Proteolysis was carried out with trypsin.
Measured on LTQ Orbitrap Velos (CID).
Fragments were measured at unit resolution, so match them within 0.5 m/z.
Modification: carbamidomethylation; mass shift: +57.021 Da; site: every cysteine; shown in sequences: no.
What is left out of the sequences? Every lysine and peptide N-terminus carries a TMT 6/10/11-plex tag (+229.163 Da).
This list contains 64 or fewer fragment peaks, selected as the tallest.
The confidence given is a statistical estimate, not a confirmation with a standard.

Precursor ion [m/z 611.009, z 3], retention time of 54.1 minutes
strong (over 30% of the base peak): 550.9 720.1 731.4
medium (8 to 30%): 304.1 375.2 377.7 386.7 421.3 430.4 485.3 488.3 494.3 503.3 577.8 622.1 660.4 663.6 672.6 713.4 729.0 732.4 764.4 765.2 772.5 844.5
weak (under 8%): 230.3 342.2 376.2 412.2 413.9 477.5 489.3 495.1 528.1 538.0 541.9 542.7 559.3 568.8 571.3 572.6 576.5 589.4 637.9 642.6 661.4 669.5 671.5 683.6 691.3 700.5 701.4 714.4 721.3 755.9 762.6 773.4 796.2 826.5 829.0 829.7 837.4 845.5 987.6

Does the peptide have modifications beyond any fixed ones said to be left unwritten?
No, there is none to report.

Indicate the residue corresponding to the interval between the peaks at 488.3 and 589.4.
A difference of 101.1 is observed; it matches threonine (T), residue mass 101.0.

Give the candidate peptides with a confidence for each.
TATPTASQLAATLAER 99%

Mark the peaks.
* 304.1 = y2
* 375.2 = y3
* 376.2 = y3 iso1
* 386.7 = b6++
* 430.4 = b7++
* 485.3 = b3-H2O or b8-H2O++
* 488.3 = y4
* 489.3 = y4 iso1
* 494.3 = b8++
* 503.3 = b3
* 550.9 = b9++
* 571.3 = y5-H2O
* 589.4 = y5
* 622.1 = b11++
* 660.4 = y6
* 661.4 = y6 iso1
* 663.6 = b12-H2O++
* 672.6 = b12++
* 713.4 = y7-H2O
* 720.1 = b13-H2O++
* 729.0 = b13++
* 731.4 = y7
* 732.4 = y7 iso1
* 764.4 = b14++
* 772.5 = b6
* 773.4 = b6 iso1
* 826.5 = y8-H2O
* 829.0 = b15++
* 844.5 = y8
* 845.5 = y8 iso1
* 987.6 = b8

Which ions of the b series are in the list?
b3, b6, b7, b8, b9, b11, b12, b13, b14 and b15.

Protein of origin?
DhaK domain-containing protein (PCAL00307_LOCUS17446, A0A7S4EBD5), residues 280 to 295.

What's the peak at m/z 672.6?
The peak at m/z 672.6 comes from b12++, that is, the first 12 residues (TATPTASQLAAT), charge 2+.

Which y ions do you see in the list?
y2, y3, y4, y5, y6, y7 and y8.